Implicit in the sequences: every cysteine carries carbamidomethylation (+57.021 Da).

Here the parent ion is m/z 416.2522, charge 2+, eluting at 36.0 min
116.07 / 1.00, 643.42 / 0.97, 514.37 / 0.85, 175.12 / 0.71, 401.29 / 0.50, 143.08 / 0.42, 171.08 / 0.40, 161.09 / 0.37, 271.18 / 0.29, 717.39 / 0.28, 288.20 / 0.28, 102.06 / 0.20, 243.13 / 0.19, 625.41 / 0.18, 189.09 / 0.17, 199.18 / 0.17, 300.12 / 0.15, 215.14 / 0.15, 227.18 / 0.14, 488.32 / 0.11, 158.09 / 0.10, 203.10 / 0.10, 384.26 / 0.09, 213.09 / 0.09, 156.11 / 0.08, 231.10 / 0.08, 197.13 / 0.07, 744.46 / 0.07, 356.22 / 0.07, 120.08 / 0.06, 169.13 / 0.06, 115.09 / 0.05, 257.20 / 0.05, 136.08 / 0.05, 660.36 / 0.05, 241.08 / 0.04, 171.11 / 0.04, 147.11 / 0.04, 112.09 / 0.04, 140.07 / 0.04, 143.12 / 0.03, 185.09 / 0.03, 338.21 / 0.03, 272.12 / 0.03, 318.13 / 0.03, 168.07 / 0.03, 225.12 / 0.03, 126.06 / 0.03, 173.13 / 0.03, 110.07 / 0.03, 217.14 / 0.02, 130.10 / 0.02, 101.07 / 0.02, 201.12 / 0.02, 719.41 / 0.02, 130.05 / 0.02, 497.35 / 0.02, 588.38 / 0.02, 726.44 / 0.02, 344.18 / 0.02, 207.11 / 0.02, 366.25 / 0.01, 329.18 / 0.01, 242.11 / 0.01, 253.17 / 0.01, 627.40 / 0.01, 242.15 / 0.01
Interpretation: ETISILR
Est. probability: 95%
PTMs: none
Calculated monoisotopic mass: 830.4862 Da
Error: +4.4 ppm
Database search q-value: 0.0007
Stretches of unproven order: E1-T2
Peak identities: 102.06: a1, 112.09: imm(R-NH3), 158.09: y1-NH3, 175.12: y1, 203.10: a2, 213.09: b2-H2O, 231.10: b2, 271.18: y2-NH3, 288.20: y2, 344.18: b3, 384.26: y3-NH3, 401.29: y3, 488.32: y4

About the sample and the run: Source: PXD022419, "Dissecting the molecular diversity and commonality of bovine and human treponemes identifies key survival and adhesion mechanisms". Recorded for this sample: material: cell pellet. The digesting enzyme was trypsin. The measurements were made on Q Exactive.